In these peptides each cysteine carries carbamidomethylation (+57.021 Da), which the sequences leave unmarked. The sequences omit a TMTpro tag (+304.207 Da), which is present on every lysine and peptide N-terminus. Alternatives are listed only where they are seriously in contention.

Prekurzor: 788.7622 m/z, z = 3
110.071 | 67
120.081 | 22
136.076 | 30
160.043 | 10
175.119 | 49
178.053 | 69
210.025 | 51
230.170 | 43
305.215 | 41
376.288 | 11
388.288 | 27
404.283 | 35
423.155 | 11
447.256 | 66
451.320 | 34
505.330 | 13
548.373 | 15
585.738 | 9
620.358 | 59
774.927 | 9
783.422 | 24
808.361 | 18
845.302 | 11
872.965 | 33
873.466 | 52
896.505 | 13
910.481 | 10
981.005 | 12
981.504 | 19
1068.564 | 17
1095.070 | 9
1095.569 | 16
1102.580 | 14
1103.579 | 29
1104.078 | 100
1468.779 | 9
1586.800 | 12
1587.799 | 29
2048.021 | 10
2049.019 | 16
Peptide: VTN[+0.9840]YIVEKCATTAER
Assignment confidence: confident
Molecular formula: C90[13C]14H172N22[15N]4O33S
Monoisotopic mass: 2363.2652 Da
Precursor mass error: -0.2 ppm
Share of listed intensity explained: 37%
Backbone bonds with an ion: 7 of 14
Source protein: Titin (Ttn, A2ASS6)
Residues: 32942-32956
Protein's organism: Mus musculus
Measured neutral mass: 2363.265 Da
Ion assignments:
- 136.076: immonium Y
- 175.119: y1
- 305.215: cleaved tag
- 376.288: a1
- 404.283: b1
- 505.330: b2
- 620.358: b3
- 783.422: b4
- 808.361: y7
- 872.965: y12^2+
- 873.466: y12^2+ M+1
- 896.505: b5
- 981.005: y14^2+
- 981.504: y14^2+ M+1
- 1468.779: y10

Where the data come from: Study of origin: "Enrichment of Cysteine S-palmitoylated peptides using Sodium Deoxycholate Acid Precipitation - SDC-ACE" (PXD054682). The study's record names Acyrthosiphon pisum and Mus musculus. Recorded for this sample: material: tissue membrane protein fraction (pooled TMT mix of six tissues); tmt channels: kidney, heart, brain, liver, brown adipose tissue, white adipose tissue (2 replicates each), tissue mixture; extract: SDC-ACE enriched de-palmitoylated peptides; method: TMTpro labelling, high pH RP fractionation, Orbitrap Exploris 480, HCD; fraction: high pH fraction 05. Enzyme: trypsin. Ions fragmented via HCD.